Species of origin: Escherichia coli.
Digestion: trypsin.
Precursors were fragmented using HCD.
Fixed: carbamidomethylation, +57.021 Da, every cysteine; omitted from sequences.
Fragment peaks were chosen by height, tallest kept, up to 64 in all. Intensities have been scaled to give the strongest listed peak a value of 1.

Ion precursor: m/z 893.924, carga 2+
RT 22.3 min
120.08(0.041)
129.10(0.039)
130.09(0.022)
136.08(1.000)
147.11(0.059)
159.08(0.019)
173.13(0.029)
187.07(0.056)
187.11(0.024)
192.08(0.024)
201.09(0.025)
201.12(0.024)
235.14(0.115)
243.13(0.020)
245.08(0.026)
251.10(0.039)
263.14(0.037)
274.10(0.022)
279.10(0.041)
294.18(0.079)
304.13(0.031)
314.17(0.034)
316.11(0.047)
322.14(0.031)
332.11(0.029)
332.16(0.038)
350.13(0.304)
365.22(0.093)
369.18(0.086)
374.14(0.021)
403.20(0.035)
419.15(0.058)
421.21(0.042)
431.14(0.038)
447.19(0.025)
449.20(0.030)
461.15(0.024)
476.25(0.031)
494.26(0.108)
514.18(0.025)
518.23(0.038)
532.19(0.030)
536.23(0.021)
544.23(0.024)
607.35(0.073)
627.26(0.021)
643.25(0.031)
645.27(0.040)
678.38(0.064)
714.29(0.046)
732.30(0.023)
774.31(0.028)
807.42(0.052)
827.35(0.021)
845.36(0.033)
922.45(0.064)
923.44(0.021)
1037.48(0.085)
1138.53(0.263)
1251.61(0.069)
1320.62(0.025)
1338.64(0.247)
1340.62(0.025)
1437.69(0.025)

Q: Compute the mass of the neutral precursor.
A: Applying (m/z − 1.00728) × 2 yields 1785.833 Da.

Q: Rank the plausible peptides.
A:
1. ADYVSITDDEALEAFK, 0.99

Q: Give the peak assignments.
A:
147.11 → y1+
294.18 → y2+
365.22 → y3+
494.26 → y4+
607.35 → y5+
678.38 → y6+
807.42 → y7+
922.45 → y8+
1037.48 → y9+
1138.53 → y10+
1251.61 → y11+
1338.64 → y12+
187.07 → b2+
350.13 → b3+
449.20 → b4+
536.23 → b5+
129.10 → y1-H2O+
130.09 → y1-NH3+
476.25 → y4-H2O+
518.23 → b5-H2O+
159.08 → a2+
322.14 → a3+
421.21 → a4+
173.13 → internal SI-CO
187.11 → internal VS
201.09 → internal EA
201.12 → internal SI
235.14 → internal YV-CO
243.13 → internal LE
245.08 → internal DE
251.10 → internal DY-CO
263.14 → internal YV
279.10 → internal DY
314.17 → internal EAL
316.11 → internal DEA
332.11 → internal TDD
431.14 → internal DDEA
461.15 → internal TDDE
120.08 → immonium F
136.08 → immonium Y

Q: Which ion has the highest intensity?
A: m/z 136.08, ion immonium Y, the immonium ion of tyrosine.

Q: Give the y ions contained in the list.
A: y1, y2, y3, y4, y5, y6, y7, y8, y9, y10, y11 and y12.